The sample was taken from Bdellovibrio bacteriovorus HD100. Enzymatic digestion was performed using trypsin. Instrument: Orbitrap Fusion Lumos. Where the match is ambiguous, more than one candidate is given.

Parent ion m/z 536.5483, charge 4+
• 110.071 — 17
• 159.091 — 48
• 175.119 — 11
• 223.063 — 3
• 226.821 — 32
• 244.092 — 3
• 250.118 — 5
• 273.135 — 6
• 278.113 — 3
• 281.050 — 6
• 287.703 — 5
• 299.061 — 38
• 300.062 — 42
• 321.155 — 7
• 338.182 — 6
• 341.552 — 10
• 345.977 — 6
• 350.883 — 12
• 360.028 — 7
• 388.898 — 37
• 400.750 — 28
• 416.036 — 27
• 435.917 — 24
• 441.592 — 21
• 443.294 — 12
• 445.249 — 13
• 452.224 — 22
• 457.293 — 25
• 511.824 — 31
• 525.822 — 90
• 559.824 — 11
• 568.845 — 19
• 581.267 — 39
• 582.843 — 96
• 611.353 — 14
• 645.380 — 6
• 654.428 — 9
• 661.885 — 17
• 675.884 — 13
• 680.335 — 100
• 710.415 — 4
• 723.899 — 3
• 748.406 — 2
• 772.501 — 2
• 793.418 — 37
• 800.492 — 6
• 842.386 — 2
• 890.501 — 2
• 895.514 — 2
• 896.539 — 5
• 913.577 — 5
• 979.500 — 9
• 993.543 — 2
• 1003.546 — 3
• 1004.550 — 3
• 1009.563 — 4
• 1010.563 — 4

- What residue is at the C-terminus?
  It is arginine (R).

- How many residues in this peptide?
  Length: 14 residues.

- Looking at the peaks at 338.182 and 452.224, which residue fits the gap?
  gap=114.042; residue=asparagine (N); residue mass=114.043

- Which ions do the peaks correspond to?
  175.119 [y1], 338.182 [y2], 452.224 [y3], 581.267 [y4], 680.335 [y5], 793.418 [y6], 979.500 [y7], 287.703 [b2²⁺], 800.492 [b4], 400.750 [b4²⁺], 913.577 [b5], 457.293 [b5²⁺], 525.822 [b6²⁺], 350.883 [b6³⁺], 582.843 [b7²⁺], 388.898 [b7³⁺], 675.884 [b8²⁺], 321.155 [y2-NH3], 654.428 [b3-NH3], 772.501 [a4], 244.092 [internal EN], 250.118 [internal NY-CO], 278.113 [internal NY], 110.071 [Imm-H], 159.091 [Imm-W]

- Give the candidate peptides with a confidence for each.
  [TMTpro]-LRPEIHNWIVENYR
Match probability: 0.99